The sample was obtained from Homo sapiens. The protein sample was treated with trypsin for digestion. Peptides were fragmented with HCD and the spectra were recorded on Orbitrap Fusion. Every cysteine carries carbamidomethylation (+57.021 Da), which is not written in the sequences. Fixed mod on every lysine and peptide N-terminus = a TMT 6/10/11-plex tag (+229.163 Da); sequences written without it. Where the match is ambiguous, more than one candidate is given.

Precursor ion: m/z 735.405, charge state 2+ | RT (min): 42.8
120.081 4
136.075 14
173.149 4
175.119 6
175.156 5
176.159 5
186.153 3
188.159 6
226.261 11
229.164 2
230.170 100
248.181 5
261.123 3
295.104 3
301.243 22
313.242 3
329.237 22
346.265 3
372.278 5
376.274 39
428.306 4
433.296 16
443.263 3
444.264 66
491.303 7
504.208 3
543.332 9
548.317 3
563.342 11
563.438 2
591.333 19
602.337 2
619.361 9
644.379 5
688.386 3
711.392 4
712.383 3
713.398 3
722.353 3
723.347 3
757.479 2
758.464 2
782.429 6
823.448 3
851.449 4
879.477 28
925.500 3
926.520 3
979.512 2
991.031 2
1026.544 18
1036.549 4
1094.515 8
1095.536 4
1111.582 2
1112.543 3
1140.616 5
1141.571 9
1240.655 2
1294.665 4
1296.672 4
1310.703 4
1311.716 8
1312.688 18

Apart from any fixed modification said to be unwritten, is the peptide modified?
No.

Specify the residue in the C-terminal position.
Lysine, written K.

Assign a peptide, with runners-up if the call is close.
* VDFPYQDK 0.99

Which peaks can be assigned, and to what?
y1	376.274
y2	491.303
y3	619.361
y4	782.429
y5	879.477
y6	1026.544
y7	1141.571
b1	329.237
b2	444.264
b3	591.333
b4	688.386
b5	851.449
b6	979.512
y3-NH3	602.337
a1	301.243
a3	563.342
int. PY	261.123
int. PYQD	504.208
imm. F	120.081
imm. Y	136.075
whole tag	230.170

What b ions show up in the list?
b1, b2, b3, b4, b5 and b6.

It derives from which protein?
Glutathione-specific gamma-glutamylcyclotransferase 2 (CHAC2, Q8WUX2), residues 13 to 20.

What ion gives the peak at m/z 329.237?
The annotation at m/z 329.237 is b1, which stands for the first residue (V), charge 1+.

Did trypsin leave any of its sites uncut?
The peptide contains none.